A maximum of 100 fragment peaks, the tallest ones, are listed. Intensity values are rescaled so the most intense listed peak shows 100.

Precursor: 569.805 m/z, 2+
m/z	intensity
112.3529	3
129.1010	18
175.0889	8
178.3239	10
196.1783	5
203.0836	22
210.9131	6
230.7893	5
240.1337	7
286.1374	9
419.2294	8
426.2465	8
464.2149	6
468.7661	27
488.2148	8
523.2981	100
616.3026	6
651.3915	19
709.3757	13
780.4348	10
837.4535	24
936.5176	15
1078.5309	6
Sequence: AMVGEKPPPGR, probability 99%
PTMs: none
Chemical formula: C49H83N15O14S
Calculated monoisotopic mass: 1137.5965 Da
Cleavages seen: 6 of 10
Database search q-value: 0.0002
Order taken from the database: A1-M2, P8-R11
Matched peaks: 426.2465 (y4) | 523.2981 (y5) | 651.3915 (y6) | 780.4348 (y7) | 837.4535 (y8) | 419.2294 (y8++) | 936.5176 (y9) | 468.7661 (y9++) | 203.0836 (b2) | 488.2148 (b5) | 616.3026 (b6) | 175.0889 (a2) | 286.1374 (int VGE)

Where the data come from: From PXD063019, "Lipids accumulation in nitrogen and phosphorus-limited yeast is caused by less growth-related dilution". Species in the dataset: Yarrowia lipolytica and Rhodotorula toruloides. Experimental condition: strain: IFO0880; material: cells; method: label-free data-dependent acquisition, Orbitrap Fusion Lumos. The digest was prepared with trypsin. Fragmentation | HCD.